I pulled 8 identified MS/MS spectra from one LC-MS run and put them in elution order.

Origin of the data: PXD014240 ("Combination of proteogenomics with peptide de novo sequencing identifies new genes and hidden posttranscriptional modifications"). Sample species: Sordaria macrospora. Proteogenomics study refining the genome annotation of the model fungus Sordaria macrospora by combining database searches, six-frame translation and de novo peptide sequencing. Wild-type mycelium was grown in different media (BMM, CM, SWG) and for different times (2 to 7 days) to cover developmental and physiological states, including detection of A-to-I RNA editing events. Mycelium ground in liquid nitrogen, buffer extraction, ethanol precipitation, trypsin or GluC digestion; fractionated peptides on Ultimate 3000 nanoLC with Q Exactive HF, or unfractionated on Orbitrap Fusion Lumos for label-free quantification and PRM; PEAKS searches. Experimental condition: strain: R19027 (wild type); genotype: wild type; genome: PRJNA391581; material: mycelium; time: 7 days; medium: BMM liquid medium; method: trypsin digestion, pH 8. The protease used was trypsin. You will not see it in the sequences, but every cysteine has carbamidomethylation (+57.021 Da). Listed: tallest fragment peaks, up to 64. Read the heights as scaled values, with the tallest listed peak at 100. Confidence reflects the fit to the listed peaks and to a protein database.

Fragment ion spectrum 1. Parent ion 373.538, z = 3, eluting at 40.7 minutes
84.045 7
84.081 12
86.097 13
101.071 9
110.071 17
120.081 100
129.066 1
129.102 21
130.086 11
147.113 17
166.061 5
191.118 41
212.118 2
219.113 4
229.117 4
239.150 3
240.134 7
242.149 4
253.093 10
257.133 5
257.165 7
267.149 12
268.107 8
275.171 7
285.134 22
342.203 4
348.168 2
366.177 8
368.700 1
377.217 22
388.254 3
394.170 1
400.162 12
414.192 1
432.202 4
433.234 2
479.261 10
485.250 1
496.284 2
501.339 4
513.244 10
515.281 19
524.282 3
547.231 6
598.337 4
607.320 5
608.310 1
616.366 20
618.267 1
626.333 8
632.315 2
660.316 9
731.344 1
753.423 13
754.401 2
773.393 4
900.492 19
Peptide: QSTETALIQK
Match probability: 90%
Ions assigned:
84.045 7 Imm-E-H2O
84.081 12 Imm-K-NH3
86.097 13 Imm-L/I
101.071 9 a1
110.071 17 ?
120.081 100 ?
129.066 1 ?
129.102 21 y1-H2O
130.086 11 y1-NH3
147.113 17 y1
166.061 5 ?
191.118 41 ?
212.118 2 ?
219.113 4 ?
229.117 4 ?
239.150 3 ?
240.134 7 ?
242.149 4 ?
253.093 10 ?
257.133 5 ?
257.165 7 ?
267.149 12 ?
268.107 8 ?
275.171 7 y2
285.134 22 ?
342.203 4 ?
348.168 2 ?
366.177 8 ?
368.700 1 ?
377.217 22 ?
388.254 3 y3
394.170 1 ?
400.162 12 ?
414.192 1 ?
432.202 4 ?
433.234 2 ?
479.261 10 ?
485.250 1 ?
496.284 2 ?
501.339 4 y4
513.244 10 ?
515.281 19 ?
524.282 3 ?
547.231 6 b5
598.337 4 ?
607.320 5 ?
608.310 1 ?
616.366 20 ?
618.267 1 b6
626.333 8 ?
632.315 2 ?
660.316 9 ?
731.344 1 b7
753.423 13 ?
754.401 2 ?
773.393 4 ?
900.492 19 ?

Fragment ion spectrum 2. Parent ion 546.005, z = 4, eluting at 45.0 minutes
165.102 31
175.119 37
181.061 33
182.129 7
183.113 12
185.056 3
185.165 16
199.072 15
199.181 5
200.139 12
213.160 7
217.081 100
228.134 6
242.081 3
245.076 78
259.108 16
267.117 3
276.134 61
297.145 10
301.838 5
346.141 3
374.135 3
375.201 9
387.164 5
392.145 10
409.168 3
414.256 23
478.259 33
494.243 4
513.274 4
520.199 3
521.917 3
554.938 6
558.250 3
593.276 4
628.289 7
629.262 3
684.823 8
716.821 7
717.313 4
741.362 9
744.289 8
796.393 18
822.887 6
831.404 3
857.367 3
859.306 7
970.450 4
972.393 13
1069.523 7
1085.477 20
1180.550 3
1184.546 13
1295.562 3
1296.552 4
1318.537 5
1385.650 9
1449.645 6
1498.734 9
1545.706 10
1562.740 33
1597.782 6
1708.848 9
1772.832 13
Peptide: DEFQVLLDNNREDDM(+15.99)RR
Match probability: 99%
Ions assigned:
165.102 31 ?
175.119 37 y1
181.061 33 ?
182.129 7 ?
183.113 12 ?
185.056 3 ?
185.165 16 int. VL-CO
199.072 15 ?
199.181 5 ?
200.139 12 int. QV-CO
213.160 7 int. VL
217.081 100 a2
228.134 6 int. QV
242.081 3 ?
245.076 78 b2
259.108 16 ?
267.117 3 ?
276.134 61 int. FQ
297.145 10 y4++
301.838 5 ?
346.141 3 y5-NH3++
374.135 3 b3-H2O
375.201 9 int. FQV
387.164 5 ?
392.145 10 b3
409.168 3 ?
414.256 23 y3-CH4SO
478.259 33 y3
494.243 4 ?
513.274 4 ?
520.199 3 b4
521.917 3 ?
554.938 6 ?
558.250 3 ?
593.276 4 y4
628.289 7 ?
629.262 3 ?
684.823 8 ?
716.821 7 y11-NH3++
717.313 4 ?
741.362 9 ?
744.289 8 ?
796.393 18 ?
822.887 6 y13-NH3++
831.404 3 y13++
857.367 3 ?
859.306 7 ?
970.450 4 ?
972.393 13 ?
1069.523 7 ?
1085.477 20 ?
1180.550 3 ?
1184.546 13 ?
1295.562 3 ?
1296.552 4 ?
1318.537 5 ?
1385.650 9 y11-CH4SO
1449.645 6 y11
1498.734 9 y12-CH4SO
1545.706 10 y12-NH3
1562.740 33 y12
1597.782 6 ?
1708.848 9 ?
1772.832 13 y14-NH3

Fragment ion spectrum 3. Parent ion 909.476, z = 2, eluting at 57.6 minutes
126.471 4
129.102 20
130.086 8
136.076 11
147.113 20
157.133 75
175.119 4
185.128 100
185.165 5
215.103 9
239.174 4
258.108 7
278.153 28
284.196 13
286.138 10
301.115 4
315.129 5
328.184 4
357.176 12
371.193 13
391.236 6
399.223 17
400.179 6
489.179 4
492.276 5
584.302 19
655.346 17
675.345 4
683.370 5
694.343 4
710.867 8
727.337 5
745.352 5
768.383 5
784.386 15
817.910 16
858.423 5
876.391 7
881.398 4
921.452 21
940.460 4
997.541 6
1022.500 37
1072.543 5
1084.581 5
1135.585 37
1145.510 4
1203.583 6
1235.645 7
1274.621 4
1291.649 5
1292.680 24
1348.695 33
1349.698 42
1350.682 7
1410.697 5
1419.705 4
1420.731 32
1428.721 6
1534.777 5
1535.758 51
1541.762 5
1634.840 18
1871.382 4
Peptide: AIVDAGGVITHEYTLMK
Match probability: 99%
Ions assigned:
126.471 4 ?
129.102 20 y1-H2O
130.086 8 y1-NH3
136.076 11 Imm-Y
147.113 20 y1
157.133 75 a2
175.119 4 ?
185.128 100 b2
185.165 5 ?
215.103 9 int. VD
239.174 4 ?
258.108 7 ?
278.153 28 y2
284.196 13 b3
286.138 10 int. VDA
301.115 4 int. DAGG
315.129 5 ?
328.184 4 int. IVD
357.176 12 ?
371.193 13 ?
391.236 6 y3
399.223 17 b4
400.179 6 ?
489.179 4 ?
492.276 5 y4
584.302 19 b7
655.346 17 y5
675.345 4 ?
683.370 5 b8
694.343 4 ?
710.867 8 ?
727.337 5 ?
745.352 5 ?
768.383 5 ?
784.386 15 y6
817.910 16 ?
858.423 5 ?
876.391 7 ?
881.398 4 ?
921.452 21 y7
940.460 4 ?
997.541 6 ?
1022.500 37 y8
1072.543 5 ?
1084.581 5 ?
1135.585 37 y9
1145.510 4 ?
1203.583 6 ?
1235.645 7 ?
1274.621 4 y11-NH3
1291.649 5 y11
1292.680 24 ?
1348.695 33 y12
1349.698 42 y12 M+1
1350.682 7 ?
1410.697 5 ?
1419.705 4 y13
1420.731 32 ?
1428.721 6 ?
1534.777 5 y14
1535.758 51 ?
1541.762 5 ?
1634.840 18 ?
1871.382 4 ?

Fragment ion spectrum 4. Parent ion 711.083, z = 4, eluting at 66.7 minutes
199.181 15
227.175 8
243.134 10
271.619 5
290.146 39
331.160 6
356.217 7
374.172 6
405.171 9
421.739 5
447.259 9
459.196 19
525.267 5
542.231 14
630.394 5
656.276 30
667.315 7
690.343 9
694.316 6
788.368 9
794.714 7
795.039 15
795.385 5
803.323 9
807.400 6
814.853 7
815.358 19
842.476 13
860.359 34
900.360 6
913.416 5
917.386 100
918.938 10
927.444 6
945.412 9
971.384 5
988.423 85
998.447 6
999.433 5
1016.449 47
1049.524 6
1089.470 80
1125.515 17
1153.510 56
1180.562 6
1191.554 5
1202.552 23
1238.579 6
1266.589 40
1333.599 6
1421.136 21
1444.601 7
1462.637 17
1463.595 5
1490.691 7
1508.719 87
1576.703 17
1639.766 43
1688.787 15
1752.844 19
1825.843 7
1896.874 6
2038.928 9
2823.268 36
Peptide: KSDEPGTTEAHLIEMLTAGGFNHDDR
Match probability: 99%
Ions assigned:
199.181 15 int. LI-CO
227.175 8 int. LI
243.134 10 int. IE
271.619 5 y4++
290.146 39 y2
331.160 6 b3
356.217 7 int. LIE
374.172 6 int. IEM
405.171 9 y3
421.739 5 ?
447.259 9 ?
459.196 19 y8++
525.267 5 ?
542.231 14 y4
630.394 5 ?
656.276 30 y5
667.315 7 ?
690.343 9 b13++
694.316 6 ?
788.368 9 y14++
794.714 7 y22+++
795.039 15 ?
795.385 5 ?
803.323 9 ?
807.400 6 ?
814.853 7 ?
815.358 19 ?
842.476 13 ?
860.359 34 y7
900.360 6 y8-NH3
913.416 5 ?
917.386 100 y8
918.938 10 b17-NH3++
927.444 6 b17++
945.412 9 b9
971.384 5 y9-NH3
988.423 85 y9
998.447 6 b10-H2O
999.433 5 b10-NH3
1016.449 47 b10
1049.524 6 ?
1089.470 80 y10
1125.515 17 a11
1153.510 56 b11
1180.562 6 ?
1191.554 5 y22++
1202.552 23 y11
1238.579 6 ?
1266.589 40 b12
1333.599 6 y12
1421.136 21 ?
1444.601 7 ?
1462.637 17 y13
1463.595 5 ?
1490.691 7 b14-H2O
1508.719 87 b14
1576.703 17 ?
1639.766 43 b15
1688.787 15 y15
1752.844 19 b16
1825.843 7 y16
1896.874 6 y17
2038.928 9 ?
2823.268 36 ?

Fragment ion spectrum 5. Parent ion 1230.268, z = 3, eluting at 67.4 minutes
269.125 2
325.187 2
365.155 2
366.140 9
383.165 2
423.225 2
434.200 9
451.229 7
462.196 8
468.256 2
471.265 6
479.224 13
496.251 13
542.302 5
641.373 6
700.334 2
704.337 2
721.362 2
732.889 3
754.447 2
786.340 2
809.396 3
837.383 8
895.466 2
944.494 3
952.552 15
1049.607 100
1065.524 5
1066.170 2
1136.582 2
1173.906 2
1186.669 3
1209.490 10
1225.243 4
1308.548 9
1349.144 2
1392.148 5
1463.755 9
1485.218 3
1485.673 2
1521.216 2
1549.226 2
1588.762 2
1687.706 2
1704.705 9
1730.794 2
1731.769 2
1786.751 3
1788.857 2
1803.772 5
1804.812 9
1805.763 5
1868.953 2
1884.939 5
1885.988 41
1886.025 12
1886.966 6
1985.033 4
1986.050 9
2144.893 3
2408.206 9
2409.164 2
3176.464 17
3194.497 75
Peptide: NGPNLPGAWSATDHNGDVPPLDYNHPPTIVAPAGAR
Match probability: 90%
Ions assigned:
269.125 2 b3
325.187 2 int. PNL
365.155 2 b4-H2O
366.140 9 b4-NH3
383.165 2 b4
423.225 2 int. PPLD
434.200 9 ?
451.229 7 ?
462.196 8 ?
468.256 2 a5
471.265 6 y5
479.224 13 b5-NH3
496.251 13 b5
542.302 5 y6
641.373 6 y7
700.334 2 ?
704.337 2 b8-NH3
721.362 2 b8
732.889 3 ?
754.447 2 y8
786.340 2 b16-H2O++
809.396 3 ?
837.383 8 ?
895.466 2 ?
944.494 3 ?
952.552 15 y10
1049.607 100 y11
1065.524 5 b11
1066.170 2 ?
1136.582 2 ?
1173.906 2 ?
1186.669 3 y12
1209.490 10 ?
1225.243 4 ?
1308.548 9 ?
1349.144 2 ?
1392.148 5 ?
1463.755 9 y14
1485.218 3 ?
1485.673 2 ?
1521.216 2 ?
1549.226 2 ?
1588.762 2 y31-NH3++
1687.706 2 b17-NH3
1704.705 9 b17
1730.794 2 ?
1731.769 2 ?
1786.751 3 b18-NH3
1788.857 2 ?
1803.772 5 b18
1804.812 9 ?
1805.763 5 ?
1868.953 2 y18-NH3
1884.939 5 ?
1885.988 41 y18
1886.025 12 ?
1886.966 6 ?
1985.033 4 y19
1986.050 9 ?
2144.893 3 ?
2408.206 9 y23
2409.164 2 ?
3176.464 17 y31-NH3
3194.497 75 ?

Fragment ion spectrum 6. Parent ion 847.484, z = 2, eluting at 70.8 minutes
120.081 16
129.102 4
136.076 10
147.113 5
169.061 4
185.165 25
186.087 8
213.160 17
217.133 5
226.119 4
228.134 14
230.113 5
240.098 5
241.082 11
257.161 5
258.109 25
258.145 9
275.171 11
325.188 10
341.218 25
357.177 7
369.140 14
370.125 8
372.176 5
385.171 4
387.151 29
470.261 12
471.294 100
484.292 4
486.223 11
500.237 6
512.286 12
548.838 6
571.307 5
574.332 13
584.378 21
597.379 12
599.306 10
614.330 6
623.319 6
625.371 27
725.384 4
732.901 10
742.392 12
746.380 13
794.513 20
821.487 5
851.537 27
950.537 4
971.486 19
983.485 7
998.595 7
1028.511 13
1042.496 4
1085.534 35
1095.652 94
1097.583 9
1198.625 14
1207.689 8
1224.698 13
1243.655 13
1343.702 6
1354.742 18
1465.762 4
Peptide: IVQEEPFGPILPVQK
Match probability: 99%
Ions assigned:
120.081 16 Imm-F
129.102 4 y1-H2O
136.076 10 ?
147.113 5 y1
169.061 4 ?
185.165 25 a2
186.087 8 ?
213.160 17 b2
217.133 5 ?
226.119 4 ?
228.134 14 int. VQ
230.113 5 int. QE-CO
240.098 5 int. QE-H2O
241.082 11 ?
257.161 5 y2-H2O
258.109 25 int. QE
258.145 9 y2-NH3
275.171 11 y2
325.188 10 int. PVQ
341.218 25 b3
357.177 7 int. VQE
369.140 14 int. QEE-H2O
370.125 8 ?
372.176 5 ?
385.171 4 ?
387.151 29 int. QEE
470.261 12 b4
471.294 100 y4
484.292 4 ?
486.223 11 int. VQEE
500.237 6 ?
512.286 12 int. PFGPI
548.838 6 ?
571.307 5 a5
574.332 13 ?
584.378 21 y5
597.379 12 ?
599.306 10 b5
614.330 6 ?
623.319 6 ?
625.371 27 int. PFGPIL
725.384 4 ?
732.901 10 ?
742.392 12 ?
746.380 13 ?
794.513 20 y7
821.487 5 ?
851.537 27 y8
950.537 4 ?
971.486 19 ?
983.485 7 ?
998.595 7 y9
1028.511 13 ?
1042.496 4 ?
1085.534 35 ?
1095.652 94 y10
1097.583 9 ?
1198.625 14 ?
1207.689 8 ?
1224.698 13 y11
1243.655 13 ?
1343.702 6 ?
1354.742 18 ?
1465.762 4 ?
Likely also present: TVYHIQPSGLFVIGGPQGDAGLTGR (3+), giving y6 574.332, b5 614.330, b6 742.392, y8 746.380, y10 971.486, y11 1028.511, y12 1085.534, y13 1198.625, b11 1243.655

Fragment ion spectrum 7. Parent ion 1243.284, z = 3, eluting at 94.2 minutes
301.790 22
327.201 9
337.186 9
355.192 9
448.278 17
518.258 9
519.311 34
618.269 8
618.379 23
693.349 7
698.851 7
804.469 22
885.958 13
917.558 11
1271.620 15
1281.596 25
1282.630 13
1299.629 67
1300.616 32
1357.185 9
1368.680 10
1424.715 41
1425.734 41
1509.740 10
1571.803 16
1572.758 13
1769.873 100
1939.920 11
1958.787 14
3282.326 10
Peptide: SGPIYSGAAGHTSLPITSSSSPTFGTDSFLWVASLTK
Match probability: 90%
Ions assigned:
301.790 22 ?
327.201 9 a4
337.186 9 b4-H2O
355.192 9 b4
448.278 17 y4
518.258 9 b5
519.311 34 y5
618.269 8 ?
618.379 23 y6
693.349 7 ?
698.851 7 b15++
804.469 22 y7
885.958 13 ?
917.558 11 y8
1271.620 15 ?
1281.596 25 ?
1282.630 13 ?
1299.629 67 b14
1300.616 32 ?
1357.185 9 y26-NH3++
1368.680 10 ?
1424.715 41 y13
1425.734 41 y27-NH3++
1509.740 10 b16
1571.803 16 y14
1572.758 13 ?
1769.873 100 ?
1939.920 11 ?
1958.787 14 ?
3282.326 10 ?

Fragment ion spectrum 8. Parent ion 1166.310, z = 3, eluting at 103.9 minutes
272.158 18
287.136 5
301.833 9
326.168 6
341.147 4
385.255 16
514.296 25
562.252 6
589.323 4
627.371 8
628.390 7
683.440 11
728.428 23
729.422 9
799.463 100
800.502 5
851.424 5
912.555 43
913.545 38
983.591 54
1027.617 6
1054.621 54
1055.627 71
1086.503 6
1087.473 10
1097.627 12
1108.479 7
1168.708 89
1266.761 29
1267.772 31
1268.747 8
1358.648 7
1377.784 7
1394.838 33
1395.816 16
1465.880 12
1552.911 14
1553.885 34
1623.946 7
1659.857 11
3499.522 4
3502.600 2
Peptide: VKQLTLETLASSSTQASQASAQVIAAIATIELPR
Match probability: 90%
Ions assigned:
272.158 18 int. LAS
287.136 5 int. QAS
301.833 9 ?
326.168 6 ?
341.147 4 ?
385.255 16 y3
514.296 25 y4
562.252 6 ?
589.323 4 ?
627.371 8 y5
628.390 7 ?
683.440 11 b6
728.428 23 y6
729.422 9 ?
799.463 100 y7
800.502 5 ?
851.424 5 ?
912.555 43 y8
913.545 38 b8
983.591 54 y9
1027.617 6 ?
1054.621 54 y10
1055.627 71 y10 M+1
1086.503 6 ?
1087.473 10 ?
1097.627 12 ?
1108.479 7 ?
1168.708 89 ?
1266.761 29 y12
1267.772 31 y12 M+1
1268.747 8 ?
1358.648 7 ?
1377.784 7 y13-NH3
1394.838 33 y13
1395.816 16 ?
1465.880 12 y14
1552.911 14 y15
1553.885 34 ?
1623.946 7 y16
1659.857 11 ?
3499.522 4 ?
3502.600 2 ?